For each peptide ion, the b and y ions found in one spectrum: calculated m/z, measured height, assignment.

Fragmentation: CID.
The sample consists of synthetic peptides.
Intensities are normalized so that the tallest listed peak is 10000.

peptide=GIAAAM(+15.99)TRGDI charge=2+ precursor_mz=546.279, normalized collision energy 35
480.73 = 10000 [b10++]
461.23 = 7598 [y9++]
779.37 = 4099 [y7]
531.26 = 3201 [b6]
850.41 = 3201 [y8]
708.33 = 2800 [y6]
788.41 = 2300 [b8]
561.30 = 2200 [y5]
517.77 = 2100 [y10++]
921.45 = 1899 [y9]
313.19 = 1500 [b4]
960.46 = 1500 [b10]
242.15 = 1300 [b3]
384.22 = 1300 [b5]
425.71 = 1100 [y8++]
460.25 = 1100 [y4]
394.71 = 1000 [b8++]
354.67 = 900 [y6++]
632.31 = 800 [b7]
845.43 = 700 [b9]
171.11 = 500 [b2]
304.15 = 500 [y3]
390.19 = 500 [y7++]
423.22 = 400 [b9++]
247.13 = 200 [y2]

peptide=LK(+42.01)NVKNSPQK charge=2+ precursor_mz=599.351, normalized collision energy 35
914.51 = 10000 [y8]
542.81 = 5298 [y9++]
701.39 = 4399 [y6]
284.20 = 4299 [b2]
573.30 = 3201 [y5]
826.48 = 2900 [b7]
372.22 = 2800 [y3]
800.46 = 2700 [y7]
497.31 = 2400 [b4]
398.24 = 2300 [b3]
1051.59 = 2200 [b9]
459.26 = 1700 [y4]
526.30 = 1300 [b9++]
457.76 = 1200 [y8++]
739.45 = 1100 [b6]
462.27 = 400 [b8++]
923.53 = 400 [b8]
275.17 = 300 [y2]
313.21 = 300 [b5++]
370.23 = 200 [b6++]
413.74 = 200 [b7++]
625.40 = 200 [b5]

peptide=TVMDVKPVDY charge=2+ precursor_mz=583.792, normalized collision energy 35
966.46 = 10000 [y8]
483.73 = 4026 [y8++]
621.32 = 3118 [y5]
201.12 = 2598 [b2]
835.42 = 2598 [y7]
493.23 = 2467 [y4]
546.26 = 2338 [b5]
720.39 = 1688 [y6]
870.48 = 1428 [b8]
985.50 = 1428 [b9]
447.19 = 1299 [b4]
297.11 = 1169 [y2]
182.08 = 649 [y1]
332.16 = 519 [b3]
674.35 = 519 [b6]
533.27 = 260 [y9++]

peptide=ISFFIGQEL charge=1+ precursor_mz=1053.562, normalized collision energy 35
922.47 = 10000 [b8]
793.42 = 4700 [b7]
608.34 = 3301 [b5]
559.31 = 3201 [y5]
495.26 = 2900 [b4]
853.45 = 2700 [y7]
706.38 = 2400 [y6]
446.22 = 900 [y4]
665.37 = 800 [b6]
940.48 = 300 [y8]
389.20 = 200 [y3]
348.19 = 100 [b3]

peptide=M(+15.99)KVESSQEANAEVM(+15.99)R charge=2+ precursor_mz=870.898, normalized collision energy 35
806.37 = 10000 [b7]
1237.55 = 6152 [y11]
1366.59 = 5386 [y12]
935.41 = 4614 [b8]
1150.52 = 3845 [y10]
1465.66 = 3845 [y13]
735.35 = 3076 [y6]
375.21 = 2307 [b3]
621.30 = 2307 [y5]
1063.48 = 2307 [y9]
1120.49 = 2307 [b10]
1320.57 = 2307 [b12]
421.22 = 1538 [y3]
550.27 = 1538 [y4]
1191.53 = 1538 [b11]
322.15 = 769 [y2]
504.25 = 769 [b4]
1006.45 = 769 [b9]
1419.64 = 769 [b13]